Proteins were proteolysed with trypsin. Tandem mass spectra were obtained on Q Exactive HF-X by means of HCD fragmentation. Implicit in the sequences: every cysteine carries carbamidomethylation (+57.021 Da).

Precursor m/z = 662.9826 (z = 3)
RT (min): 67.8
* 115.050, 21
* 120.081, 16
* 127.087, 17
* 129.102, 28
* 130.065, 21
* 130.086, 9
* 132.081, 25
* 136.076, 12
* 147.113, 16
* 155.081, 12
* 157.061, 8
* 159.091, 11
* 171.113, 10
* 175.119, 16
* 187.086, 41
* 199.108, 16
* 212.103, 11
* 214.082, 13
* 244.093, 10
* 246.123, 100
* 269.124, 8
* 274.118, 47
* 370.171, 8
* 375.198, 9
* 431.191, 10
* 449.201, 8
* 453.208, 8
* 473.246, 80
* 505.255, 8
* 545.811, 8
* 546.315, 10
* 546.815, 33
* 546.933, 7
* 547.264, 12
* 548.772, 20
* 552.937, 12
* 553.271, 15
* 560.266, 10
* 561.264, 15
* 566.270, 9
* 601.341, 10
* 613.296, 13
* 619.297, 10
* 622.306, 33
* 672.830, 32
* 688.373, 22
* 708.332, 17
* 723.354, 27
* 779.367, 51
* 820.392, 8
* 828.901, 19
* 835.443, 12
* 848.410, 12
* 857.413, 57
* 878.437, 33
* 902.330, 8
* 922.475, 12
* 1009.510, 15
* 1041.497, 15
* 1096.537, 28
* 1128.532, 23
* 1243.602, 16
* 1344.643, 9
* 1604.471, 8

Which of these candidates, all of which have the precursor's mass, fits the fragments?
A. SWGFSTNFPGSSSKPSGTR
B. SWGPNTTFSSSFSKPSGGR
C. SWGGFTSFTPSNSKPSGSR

B
Matched ions (b and y): 4 for A, 18 for B and 4 for C.

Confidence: very strong
Peak labels: 115.05: GG internal; 120.08: imm(F); 127.09: GP-CO internal; 155.08: GP internal; 159.09: imm(W); 175.12: y1; 212.10: PN internal; 246.12: a2; 269.12: GPN internal; 274.12: b2; 370.17: GPNT internal; 473.25: y5; 505.26: y10 2+; 548.77: y11 2+; 552.94: y16 3+; 553.27: y16 3+ iso1; 561.26: PNTTF internal; 601.34: y6; 613.30: y12-H2O 2+; 622.31: y12 2+; 672.83: y13 2+; 688.37: y7; 723.35: y14 2+; 820.39: y16-NH3 2+; 828.90: y16 2+; 835.44: y8; 848.41: y17-H2O 2+; 857.41: y17 2+; 922.48: y9; 1009.51: y10; 1096.54: y11; 1243.60: y12; 1344.64: y13